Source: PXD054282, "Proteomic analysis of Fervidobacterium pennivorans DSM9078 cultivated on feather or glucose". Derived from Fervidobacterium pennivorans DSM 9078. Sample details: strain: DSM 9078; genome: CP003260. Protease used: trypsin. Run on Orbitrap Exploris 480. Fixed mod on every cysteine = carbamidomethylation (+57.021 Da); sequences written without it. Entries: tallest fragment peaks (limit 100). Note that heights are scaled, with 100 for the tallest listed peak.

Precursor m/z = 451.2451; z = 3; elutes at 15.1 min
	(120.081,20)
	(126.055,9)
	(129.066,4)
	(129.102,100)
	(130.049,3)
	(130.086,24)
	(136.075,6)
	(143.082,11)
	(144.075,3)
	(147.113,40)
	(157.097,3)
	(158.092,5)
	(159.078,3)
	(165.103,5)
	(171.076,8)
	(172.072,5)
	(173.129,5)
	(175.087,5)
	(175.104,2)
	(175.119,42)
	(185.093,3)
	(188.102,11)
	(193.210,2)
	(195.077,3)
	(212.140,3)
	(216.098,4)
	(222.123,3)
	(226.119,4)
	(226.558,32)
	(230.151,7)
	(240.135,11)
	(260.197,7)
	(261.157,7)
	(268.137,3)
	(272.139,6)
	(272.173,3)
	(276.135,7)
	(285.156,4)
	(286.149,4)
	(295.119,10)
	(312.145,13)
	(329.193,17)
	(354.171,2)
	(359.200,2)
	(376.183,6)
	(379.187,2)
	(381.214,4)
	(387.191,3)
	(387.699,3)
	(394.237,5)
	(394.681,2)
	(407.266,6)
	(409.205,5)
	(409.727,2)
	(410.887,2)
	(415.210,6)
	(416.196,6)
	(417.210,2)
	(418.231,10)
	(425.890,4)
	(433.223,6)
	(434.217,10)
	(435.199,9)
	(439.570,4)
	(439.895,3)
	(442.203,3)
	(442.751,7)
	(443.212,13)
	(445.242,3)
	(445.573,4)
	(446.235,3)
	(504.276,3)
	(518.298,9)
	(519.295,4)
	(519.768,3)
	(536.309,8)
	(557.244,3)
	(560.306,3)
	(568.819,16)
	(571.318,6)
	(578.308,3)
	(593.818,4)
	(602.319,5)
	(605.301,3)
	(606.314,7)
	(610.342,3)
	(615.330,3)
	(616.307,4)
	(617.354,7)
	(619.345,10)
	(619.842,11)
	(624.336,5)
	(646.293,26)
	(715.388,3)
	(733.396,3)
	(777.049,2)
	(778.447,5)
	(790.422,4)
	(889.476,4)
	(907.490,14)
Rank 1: NTTKENKEFLK
Conf.: 0.99
Elemental formula: C59H98N16O20
Precursor mass error: -0.6 ppm
Matched intensity: 39%
Backbone bonds with an ion: 9 of 10
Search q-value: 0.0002
Source protein: Phosphoesterase (Ferpe_0263, H9UA66)
Species: Fervidobacterium pennivorans
Residues whose order the peaks leave open: N6-K7
Matched peaks: 129.102 y1-H2O | 147.113 y1 | 130.086 y1-NH3 | 120.081 immonium F | 568.819 y9 2+ | 907.490 y7 | 188.102 a2 | 619.842 y10 2+ M+1 | 619.345 y10 2+ | 518.298 y8 2+ | 536.309 y4 | 260.197 y2 | 407.266 y3 | 778.447 y6 | 445.573 precursor-NH3 3+ | 216.098 b2 | 889.476 y7-H2O | 381.214 y6-NH3 2+ | 445.242 b4 | 560.306 y9-NH3 2+ | 610.342 y10-H2O 2+
Looks chimeric with: NGLIKDGGK/2 at m/z 451.26, with 172.072 b2 | 261.157 y3 | 285.156 b3 | 376.183 y4 | 504.276 y5